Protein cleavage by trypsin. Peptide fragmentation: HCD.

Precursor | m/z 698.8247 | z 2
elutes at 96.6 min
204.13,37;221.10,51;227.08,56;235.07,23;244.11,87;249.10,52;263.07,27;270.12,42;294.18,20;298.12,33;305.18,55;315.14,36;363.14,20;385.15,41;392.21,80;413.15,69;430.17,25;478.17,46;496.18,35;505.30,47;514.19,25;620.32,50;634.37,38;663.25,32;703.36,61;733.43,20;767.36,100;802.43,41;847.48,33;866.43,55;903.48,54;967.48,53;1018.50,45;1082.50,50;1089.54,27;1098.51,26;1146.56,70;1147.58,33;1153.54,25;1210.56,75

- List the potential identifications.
  WGADTVM(+15.99)DLSTGK - firm

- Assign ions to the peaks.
  - y7, 767.36
- b2, 244.11
- y4, 392.21
- y12, 1210.56
- y12-CH4SO, 1146.56
- y7-CH4SO, 703.36
- y3, 305.18
- y8, 866.43
- y9-CH4SO, 903.48
- y9, 967.48
- y6, 620.32
- y10, 1082.50
- y5, 505.30
- y10-CH4SO, 1018.50
- y8-CH4SO, 802.43
- y2, 204.13
- b3, 315.14
- y11-CH4SO, 1089.54
- int. M(+15.99)D, 263.07
- y11, 1153.54
- b4, 430.17
- int. M(+15.99)D-CO, 235.07

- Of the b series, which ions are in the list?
  b2, b3 and b4.

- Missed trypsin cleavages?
  No missed cleavages.

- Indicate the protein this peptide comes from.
  Phosphomethylpyrimidine synthase (thiC, Q8KCH9), residues 214 to 226.